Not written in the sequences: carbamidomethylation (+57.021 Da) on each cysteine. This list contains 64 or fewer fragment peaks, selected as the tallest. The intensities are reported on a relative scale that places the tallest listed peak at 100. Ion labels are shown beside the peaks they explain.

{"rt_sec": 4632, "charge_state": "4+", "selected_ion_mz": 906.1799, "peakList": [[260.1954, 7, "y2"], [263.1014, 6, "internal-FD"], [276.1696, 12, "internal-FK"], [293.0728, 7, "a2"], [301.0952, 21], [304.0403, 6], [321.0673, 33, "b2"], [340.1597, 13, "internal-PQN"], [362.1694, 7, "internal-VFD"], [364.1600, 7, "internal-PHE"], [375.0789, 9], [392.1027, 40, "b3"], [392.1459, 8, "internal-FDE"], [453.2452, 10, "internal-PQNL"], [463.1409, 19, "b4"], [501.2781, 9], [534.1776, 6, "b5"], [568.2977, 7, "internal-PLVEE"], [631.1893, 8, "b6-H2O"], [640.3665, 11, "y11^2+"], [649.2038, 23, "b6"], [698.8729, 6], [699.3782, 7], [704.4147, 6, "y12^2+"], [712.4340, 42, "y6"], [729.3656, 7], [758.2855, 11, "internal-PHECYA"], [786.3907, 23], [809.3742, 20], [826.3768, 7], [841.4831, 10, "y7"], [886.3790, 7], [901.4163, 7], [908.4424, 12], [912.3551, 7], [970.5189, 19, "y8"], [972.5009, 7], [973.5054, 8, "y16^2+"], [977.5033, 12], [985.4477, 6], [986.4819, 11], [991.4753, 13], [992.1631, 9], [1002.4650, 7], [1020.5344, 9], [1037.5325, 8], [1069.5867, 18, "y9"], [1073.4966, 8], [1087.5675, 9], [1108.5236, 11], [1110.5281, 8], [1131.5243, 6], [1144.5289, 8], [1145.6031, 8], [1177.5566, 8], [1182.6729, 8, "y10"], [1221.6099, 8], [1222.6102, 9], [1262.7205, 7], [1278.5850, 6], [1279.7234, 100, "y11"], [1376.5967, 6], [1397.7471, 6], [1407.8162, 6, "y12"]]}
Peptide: CCAAADPHECYAK[+43.0058]VFDEFKPLVEEPQNLIK
Est. probability: 0.65
Alternatives: none found

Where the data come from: Source organism: Homo sapiens. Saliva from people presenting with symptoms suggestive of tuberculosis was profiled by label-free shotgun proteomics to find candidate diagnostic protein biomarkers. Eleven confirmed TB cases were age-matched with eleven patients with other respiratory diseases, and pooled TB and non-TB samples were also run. Sample conditions: material: saliva. Peptides were generated by digestion with trypsin. For these measurements the instrument was Q Exactive and fragmentation was done by HCD.